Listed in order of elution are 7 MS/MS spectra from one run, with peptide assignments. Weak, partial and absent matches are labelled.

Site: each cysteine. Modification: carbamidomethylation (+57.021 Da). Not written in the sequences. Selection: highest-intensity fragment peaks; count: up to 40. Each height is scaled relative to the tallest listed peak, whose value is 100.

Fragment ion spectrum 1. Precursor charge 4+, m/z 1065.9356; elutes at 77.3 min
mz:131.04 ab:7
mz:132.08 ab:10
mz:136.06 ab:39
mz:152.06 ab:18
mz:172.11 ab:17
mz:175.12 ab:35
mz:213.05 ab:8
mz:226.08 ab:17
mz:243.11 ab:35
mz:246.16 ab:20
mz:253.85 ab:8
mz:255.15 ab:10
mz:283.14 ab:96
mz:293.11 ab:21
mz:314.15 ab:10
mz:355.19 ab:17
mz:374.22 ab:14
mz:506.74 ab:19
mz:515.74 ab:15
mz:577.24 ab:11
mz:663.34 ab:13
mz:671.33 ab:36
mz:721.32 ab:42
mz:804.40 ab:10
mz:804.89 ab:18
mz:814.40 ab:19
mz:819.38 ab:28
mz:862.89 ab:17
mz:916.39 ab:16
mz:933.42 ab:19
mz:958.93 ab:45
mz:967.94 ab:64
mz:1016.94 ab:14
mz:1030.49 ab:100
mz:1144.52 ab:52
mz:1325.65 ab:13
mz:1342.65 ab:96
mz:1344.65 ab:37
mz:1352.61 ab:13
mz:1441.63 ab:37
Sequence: no confident match
Observed mass: 4259.713 Da

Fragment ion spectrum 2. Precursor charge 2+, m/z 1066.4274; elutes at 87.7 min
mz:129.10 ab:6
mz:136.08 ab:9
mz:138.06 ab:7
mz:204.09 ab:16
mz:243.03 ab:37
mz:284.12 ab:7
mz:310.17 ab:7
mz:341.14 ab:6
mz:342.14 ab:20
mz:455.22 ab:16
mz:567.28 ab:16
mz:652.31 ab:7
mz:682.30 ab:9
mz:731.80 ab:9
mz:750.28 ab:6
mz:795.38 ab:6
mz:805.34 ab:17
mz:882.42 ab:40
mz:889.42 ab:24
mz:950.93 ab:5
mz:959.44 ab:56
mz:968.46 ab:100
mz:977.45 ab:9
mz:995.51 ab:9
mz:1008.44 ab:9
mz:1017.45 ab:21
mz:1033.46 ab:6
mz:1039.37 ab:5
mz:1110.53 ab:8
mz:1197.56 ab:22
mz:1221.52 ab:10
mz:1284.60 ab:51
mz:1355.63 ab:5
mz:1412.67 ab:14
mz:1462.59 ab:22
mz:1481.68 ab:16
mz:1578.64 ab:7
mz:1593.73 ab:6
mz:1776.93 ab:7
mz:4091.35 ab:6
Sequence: TGS[Phospho]NIS[Phospho]GASSDISLDEQYK (weak, 50%); alternatively T[Phospho]GSNIS[Phospho]GASSDISLDEQYK (weak, 45%)
The site of the modification is ambiguous.
Observed mass: 2130.840 Da
Fragment matches (first sequence):
mz:129.10 ab:6 y1-H2O
mz:136.08 ab:9 imm(Y)
mz:138.06 ab:7 unassigned
mz:204.09 ab:16 unassigned
mz:243.03 ab:37 unassigned
mz:284.12 ab:7 unassigned
mz:310.17 ab:7 y2
mz:341.14 ab:6 unassigned
mz:342.14 ab:20 b4-H3PO4
mz:455.22 ab:16 b5-H3PO4
mz:567.28 ab:16 y4
mz:652.31 ab:7 unassigned
mz:682.30 ab:9 y5
mz:731.80 ab:9 unassigned
mz:750.28 ab:6 b8-H3PO4
mz:795.38 ab:6 y6
mz:805.34 ab:17 unassigned
mz:882.42 ab:40 y7
mz:889.42 ab:24 unassigned
mz:950.93 ab:5 unassigned
mz:959.44 ab:56 unassigned
mz:968.46 ab:100 unassigned
mz:977.45 ab:9 unassigned
mz:995.51 ab:9 y8
mz:1008.44 ab:9 unassigned
mz:1017.45 ab:21 p-H3PO4 2+
mz:1033.46 ab:6 unassigned
mz:1039.37 ab:5 b11-H3PO4
mz:1110.53 ab:8 y9
mz:1197.56 ab:22 y10
mz:1221.52 ab:10 unassigned
mz:1284.60 ab:51 y11
mz:1355.63 ab:5 y12
mz:1412.67 ab:14 y13
mz:1462.59 ab:22 unassigned
mz:1481.68 ab:16 y14-H3PO4
mz:1578.64 ab:7 unassigned
mz:1593.73 ab:6 unassigned
mz:1776.93 ab:7 unassigned
mz:4091.35 ab:6 unassigned

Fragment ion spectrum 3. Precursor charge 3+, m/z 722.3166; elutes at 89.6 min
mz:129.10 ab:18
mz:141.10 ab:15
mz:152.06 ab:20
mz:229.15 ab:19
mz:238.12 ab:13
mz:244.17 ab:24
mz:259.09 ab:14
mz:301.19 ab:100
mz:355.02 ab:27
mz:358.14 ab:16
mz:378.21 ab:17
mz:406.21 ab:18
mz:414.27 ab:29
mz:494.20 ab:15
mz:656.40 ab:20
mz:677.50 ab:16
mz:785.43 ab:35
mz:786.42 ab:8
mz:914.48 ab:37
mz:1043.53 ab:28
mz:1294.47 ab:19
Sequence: VSS[Phospho]PAPMEGGEEEEELLGPK (moderate, 70%); alternatively VS[Phospho]SPAPMEGGEEEEELLGPK (very weak, 20%)
The site of the modification is ambiguous.
Observed mass: 2163.928 Da
Fragment matches (first sequence):
mz:129.10 ab:18 y1-H2O
mz:141.10 ab:15 unassigned
mz:152.06 ab:20 unassigned
mz:229.15 ab:19 unassigned
mz:238.12 ab:13 unassigned
mz:244.17 ab:24 y2
mz:259.09 ab:14 int EE
mz:301.19 ab:100 y3
mz:355.02 ab:27 unassigned
mz:358.14 ab:16 unassigned
mz:378.21 ab:17 unassigned
mz:406.21 ab:18 unassigned
mz:414.27 ab:29 y4
mz:494.20 ab:15 unassigned
mz:656.40 ab:20 y6
mz:677.50 ab:16 unassigned
mz:785.43 ab:35 y7
mz:786.42 ab:8 unassigned
mz:914.48 ab:37 y8
mz:1043.53 ab:28 y9
mz:1294.47 ab:19 unassigned

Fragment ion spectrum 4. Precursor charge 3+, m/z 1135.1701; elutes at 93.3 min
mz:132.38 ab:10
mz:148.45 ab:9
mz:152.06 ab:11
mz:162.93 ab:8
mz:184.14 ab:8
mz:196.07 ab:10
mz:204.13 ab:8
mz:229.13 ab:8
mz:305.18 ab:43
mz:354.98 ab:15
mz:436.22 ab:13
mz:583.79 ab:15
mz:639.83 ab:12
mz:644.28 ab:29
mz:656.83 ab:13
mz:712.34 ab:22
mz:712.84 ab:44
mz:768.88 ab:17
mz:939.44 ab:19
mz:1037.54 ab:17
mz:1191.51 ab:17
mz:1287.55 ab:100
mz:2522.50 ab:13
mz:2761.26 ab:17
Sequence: KDIDHETVVEEQIIGENS[Phospho]PPDYSEYMTGK (strong, 90%)
Mods: phosphorylation on S18
Mass error: +1.0 ppm
Intensity explained: 55%
Observed mass: 3402.488 Da
Fragment matches:
mz:132.38 ab:10 unassigned
mz:148.45 ab:9 unassigned
mz:152.06 ab:11 unassigned
mz:162.93 ab:8 unassigned
mz:184.14 ab:8 unassigned
mz:196.07 ab:10 unassigned
mz:204.13 ab:8 y2
mz:229.13 ab:8 unassigned
mz:305.18 ab:43 y3
mz:354.98 ab:15 unassigned
mz:436.22 ab:13 y4
mz:583.79 ab:15 b10 2+
mz:639.83 ab:12 unassigned
mz:644.28 ab:29 y11 2+
mz:656.83 ab:13 unassigned
mz:712.34 ab:22 b12 2+
mz:712.84 ab:44 unassigned
mz:768.88 ab:17 b13 2+
mz:939.44 ab:19 unassigned
mz:1037.54 ab:17 b9
mz:1191.51 ab:17 unassigned
mz:1287.55 ab:100 y11
mz:2522.50 ab:13 unassigned
mz:2761.26 ab:17 unassigned

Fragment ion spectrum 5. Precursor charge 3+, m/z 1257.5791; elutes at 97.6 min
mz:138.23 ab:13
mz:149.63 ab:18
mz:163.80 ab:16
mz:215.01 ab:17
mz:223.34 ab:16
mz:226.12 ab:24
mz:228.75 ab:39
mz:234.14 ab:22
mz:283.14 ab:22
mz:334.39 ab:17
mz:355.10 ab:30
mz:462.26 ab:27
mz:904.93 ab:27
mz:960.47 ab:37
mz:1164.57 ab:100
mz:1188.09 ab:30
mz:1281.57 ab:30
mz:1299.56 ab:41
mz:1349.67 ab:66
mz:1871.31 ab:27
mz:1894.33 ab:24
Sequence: ASGAGGAGGQAYS[Phospho]PGQPQGLLGPQAYGQGFGGGQAQDLSK (weak, 50%); alternatively AS[Phospho]GAGGAGGQAYSPGQPQGLLGPQAYGQGFGGGQAQDLSK (very weak, 5%)
The site of the modification is ambiguous.
Observed mass: 3769.715 Da
Fragment matches (first sequence):
mz:138.23 ab:13 unassigned
mz:149.63 ab:18 unassigned
mz:163.80 ab:16 unassigned
mz:215.01 ab:17 unassigned
mz:223.34 ab:16 unassigned
mz:226.12 ab:24 int QP
mz:228.75 ab:39 unassigned
mz:234.14 ab:22 y2
mz:283.14 ab:22 int PGQ
mz:334.39 ab:17 unassigned
mz:355.10 ab:30 unassigned
mz:462.26 ab:27 y4
mz:904.93 ab:27 y18 2+
mz:960.47 ab:37 y10
mz:1164.57 ab:100 y12
mz:1188.09 ab:30 unassigned
mz:1281.57 ab:30 unassigned
mz:1299.56 ab:41 b16-H3PO4
mz:1349.67 ab:66 y14
mz:1871.31 ab:27 unassigned
mz:1894.33 ab:24 unassigned

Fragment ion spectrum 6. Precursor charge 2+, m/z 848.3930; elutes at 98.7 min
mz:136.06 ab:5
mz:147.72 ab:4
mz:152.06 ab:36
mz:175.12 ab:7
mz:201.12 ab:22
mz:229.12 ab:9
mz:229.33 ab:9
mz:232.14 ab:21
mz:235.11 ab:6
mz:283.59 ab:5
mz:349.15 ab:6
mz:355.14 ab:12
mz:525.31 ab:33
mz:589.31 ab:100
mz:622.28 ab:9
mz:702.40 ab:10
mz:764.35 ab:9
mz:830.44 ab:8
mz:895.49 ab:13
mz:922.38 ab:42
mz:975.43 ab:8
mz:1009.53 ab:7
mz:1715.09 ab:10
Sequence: DLIS[Phospho]NNEQLPM[Oxidation]LGR (strong, 90%)
Mods: phosphorylation on S4 and oxidation on M11
Mass error: +0.9 ppm
Intensity explained: 55%
Observed mass: 1694.771 Da
Fragment matches:
mz:136.06 ab:5 unassigned
mz:147.72 ab:4 unassigned
mz:152.06 ab:36 unassigned
mz:175.12 ab:7 y1
mz:201.12 ab:22 a2
mz:229.12 ab:9 b2
mz:229.33 ab:9 unassigned
mz:232.14 ab:21 y2
mz:235.11 ab:6 unassigned
mz:283.59 ab:5 unassigned
mz:349.15 ab:6 unassigned
mz:355.14 ab:12 unassigned
mz:525.31 ab:33 y5-CH4SO
mz:589.31 ab:100 y5
mz:622.28 ab:9 unassigned
mz:702.40 ab:10 y6
mz:764.35 ab:9 unassigned
mz:830.44 ab:8 unassigned
mz:895.49 ab:13 y8-CH4SO
mz:922.38 ab:42 unassigned
mz:975.43 ab:8 unassigned
mz:1009.53 ab:7 unassigned
mz:1715.09 ab:10 unassigned

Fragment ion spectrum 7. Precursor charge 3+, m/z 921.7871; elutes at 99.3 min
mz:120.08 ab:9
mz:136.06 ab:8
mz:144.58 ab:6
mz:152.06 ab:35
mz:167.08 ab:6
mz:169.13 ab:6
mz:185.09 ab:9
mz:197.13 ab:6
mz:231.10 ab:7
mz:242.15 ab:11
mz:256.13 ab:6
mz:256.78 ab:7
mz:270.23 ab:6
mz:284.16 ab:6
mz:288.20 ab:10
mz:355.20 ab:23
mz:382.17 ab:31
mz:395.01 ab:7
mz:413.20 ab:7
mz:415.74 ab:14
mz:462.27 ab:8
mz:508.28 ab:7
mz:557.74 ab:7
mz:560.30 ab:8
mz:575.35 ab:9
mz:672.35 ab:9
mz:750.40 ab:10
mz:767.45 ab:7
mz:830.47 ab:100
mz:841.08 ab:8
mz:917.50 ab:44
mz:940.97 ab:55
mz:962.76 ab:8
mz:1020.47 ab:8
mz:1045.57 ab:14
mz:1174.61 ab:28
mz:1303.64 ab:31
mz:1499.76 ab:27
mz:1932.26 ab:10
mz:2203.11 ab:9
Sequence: VTTEIQLPSQS[Phospho]PVEEQSPASLSSLR (moderate, 75%); alternatively VTTEIQLPS[Phospho]QSPVEEQSPASLSSLR (very weak, 15%)
The site of the modification is ambiguous.
Observed mass: 2762.339 Da
Fragment matches (first sequence):
mz:120.08 ab:9 unassigned
mz:136.06 ab:8 unassigned
mz:144.58 ab:6 unassigned
mz:152.06 ab:35 unassigned
mz:167.08 ab:6 int PS-H2O
mz:169.13 ab:6 int PV-CO
mz:185.09 ab:9 int PS
mz:197.13 ab:6 int PV
mz:231.10 ab:7 int TE
mz:242.15 ab:11 int IQ
mz:256.13 ab:6 int SPA
mz:256.78 ab:7 unassigned
mz:270.23 ab:6 unassigned
mz:284.16 ab:6 b3-H2O
mz:288.20 ab:10 y2
mz:355.20 ab:23 unassigned
mz:382.17 ab:31 unassigned
mz:395.01 ab:7 unassigned
mz:413.20 ab:7 b4-H2O
mz:415.74 ab:14 y8 2+
mz:462.27 ab:8 y4
mz:508.28 ab:7 unassigned
mz:557.74 ab:7 unassigned
mz:560.30 ab:8 unassigned
mz:575.35 ab:9 y5
mz:672.35 ab:9 b6
mz:750.40 ab:10 unassigned
mz:767.45 ab:7 unassigned
mz:830.47 ab:100 y8
mz:841.08 ab:8 unassigned
mz:917.50 ab:44 y9
mz:940.97 ab:55 y18-H3PO4 2+
mz:962.76 ab:8 unassigned
mz:1020.47 ab:8 unassigned
mz:1045.57 ab:14 y10
mz:1174.61 ab:28 y11
mz:1303.64 ab:31 y12
mz:1499.76 ab:27 y14
mz:1932.26 ab:10 unassigned
mz:2203.11 ab:9 unassigned

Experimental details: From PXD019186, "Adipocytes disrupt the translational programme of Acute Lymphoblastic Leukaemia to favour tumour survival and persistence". Sample source (organism): Homo sapiens. The digest was prepared with trypsin. The measurements were made on Q Exactive.